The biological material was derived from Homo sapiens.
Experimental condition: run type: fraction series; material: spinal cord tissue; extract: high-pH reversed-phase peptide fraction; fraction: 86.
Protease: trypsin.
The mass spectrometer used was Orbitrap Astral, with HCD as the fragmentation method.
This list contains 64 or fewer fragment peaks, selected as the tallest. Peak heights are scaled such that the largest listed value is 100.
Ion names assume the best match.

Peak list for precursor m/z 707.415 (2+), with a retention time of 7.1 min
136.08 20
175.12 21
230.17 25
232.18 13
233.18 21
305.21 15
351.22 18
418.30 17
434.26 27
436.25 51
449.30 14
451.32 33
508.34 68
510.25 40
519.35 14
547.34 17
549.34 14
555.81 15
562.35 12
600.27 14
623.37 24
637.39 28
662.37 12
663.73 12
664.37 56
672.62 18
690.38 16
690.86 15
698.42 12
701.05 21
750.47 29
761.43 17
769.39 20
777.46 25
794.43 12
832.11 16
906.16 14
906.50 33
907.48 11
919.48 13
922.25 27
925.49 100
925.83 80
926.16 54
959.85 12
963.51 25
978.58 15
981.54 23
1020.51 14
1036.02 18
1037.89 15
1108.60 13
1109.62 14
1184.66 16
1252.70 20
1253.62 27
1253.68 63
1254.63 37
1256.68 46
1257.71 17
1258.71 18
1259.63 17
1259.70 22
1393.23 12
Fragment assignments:
  451.32 y1
  508.34 y2
  637.39 y3
  750.47 y4
  978.58 y6
  436.25 b1
  549.34 b2
  664.37 b3
  777.46 b4
  906.50 b5
  963.51 b6
  698.42 prec-H2O++
Sequence: (tmtpro)-MIDIEGK(tmtpro), confident, 99%
Formula: C50[13C]14H110N10[15N]4O18S
Share of listed intensity explained: 25%
Protein match: Gem-associated protein 5 (GEMIN5, Q8TEQ6)